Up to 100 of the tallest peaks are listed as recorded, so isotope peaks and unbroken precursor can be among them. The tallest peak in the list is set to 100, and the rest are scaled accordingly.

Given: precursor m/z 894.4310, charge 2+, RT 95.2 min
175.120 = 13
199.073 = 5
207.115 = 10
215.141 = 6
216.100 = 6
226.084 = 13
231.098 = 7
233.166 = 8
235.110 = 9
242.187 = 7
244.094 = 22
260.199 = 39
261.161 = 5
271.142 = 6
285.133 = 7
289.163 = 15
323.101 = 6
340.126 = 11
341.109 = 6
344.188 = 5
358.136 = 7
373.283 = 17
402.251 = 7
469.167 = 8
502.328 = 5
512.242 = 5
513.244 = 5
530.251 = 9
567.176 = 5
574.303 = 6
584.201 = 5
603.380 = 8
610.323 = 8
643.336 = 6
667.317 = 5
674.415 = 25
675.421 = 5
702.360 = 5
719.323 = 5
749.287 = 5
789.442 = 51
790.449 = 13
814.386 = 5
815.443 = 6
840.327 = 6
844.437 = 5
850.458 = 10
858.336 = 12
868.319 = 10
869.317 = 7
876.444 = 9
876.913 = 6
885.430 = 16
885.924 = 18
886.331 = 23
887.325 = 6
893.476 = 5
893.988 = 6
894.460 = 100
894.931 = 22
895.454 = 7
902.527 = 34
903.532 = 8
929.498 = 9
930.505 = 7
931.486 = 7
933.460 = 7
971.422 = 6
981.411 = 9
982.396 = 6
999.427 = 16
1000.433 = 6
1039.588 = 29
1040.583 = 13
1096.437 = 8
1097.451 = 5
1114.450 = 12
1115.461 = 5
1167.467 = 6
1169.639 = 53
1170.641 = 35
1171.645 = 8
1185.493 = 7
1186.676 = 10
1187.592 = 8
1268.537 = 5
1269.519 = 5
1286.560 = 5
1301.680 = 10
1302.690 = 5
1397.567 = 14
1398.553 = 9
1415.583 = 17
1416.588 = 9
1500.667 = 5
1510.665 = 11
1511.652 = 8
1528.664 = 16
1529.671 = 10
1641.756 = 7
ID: ENNEDFHLN(+0.98)ATELLK (confidence 99%)
Molecular formula: C77H118N20O29 | Theoretical neutral mass: 1786.8374 Da | Share of listed intensity explained: 62% | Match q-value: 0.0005
Annotated peaks:
y2+ 260.20
y3+ 373.28
y4+ 502.33
y5+ 603.38
y6+ 674.42
y7+ 789.44
y8+ 902.53
y9+ 1039.59
y11+ 1301.68
b2+ 244.09
b3+ 358.14
b6+ 749.29
b7+ 886.33
b8+ 999.43
b9+ 1114.45
b10+ 1185.49
b12+ 1415.58
b13+ 1528.66
b14+ 1641.76
y2-H2O+ 242.19
y10-NH3+ 1169.64
b2-H2O+ 226.08
b3-H2O+ 340.13
b3-NH3+ 341.11
b4-H2O+ 469.17
b5-H2O+ 584.20
b7-H2O+ 868.32
b8-H2O+ 981.41
b8-NH3+ 982.40
b9-H2O+ 1096.44
b10-H2O+ 1167.47
b11-H2O+ 1268.54
b11-NH3+ 1269.52
b12-H2O+ 1397.57
b12-NH3+ 1398.55
b13-H2O+ 1510.67
a2+ 216.10
a13+ 1500.67
precursor-H2O++ 885.43
int(TE) 231.10
y6+ isotope 675.42
y7+ isotope 790.45
b7-H2O+ isotope 869.32
precursor-H2O++ isotope 885.92
y8+ isotope 903.53
b8+ isotope 1000.43
y9+ isotope 1040.58
b9+ isotope 1115.46
y10-NH3+ isotope 1170.64
y10-NH3+ 2nd isotope 1171.65
y11+ isotope 1302.69
b12+ isotope 1416.59
b13+ isotope 1529.67

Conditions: The sample analysed here came from Bombyx mori. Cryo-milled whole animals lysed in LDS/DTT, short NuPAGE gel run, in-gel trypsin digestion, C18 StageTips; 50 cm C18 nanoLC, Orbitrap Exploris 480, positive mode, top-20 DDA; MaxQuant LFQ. Digestion was done with trypsin. The spectra come from Orbitrap Exploris 480, and fragmentation was by HCD.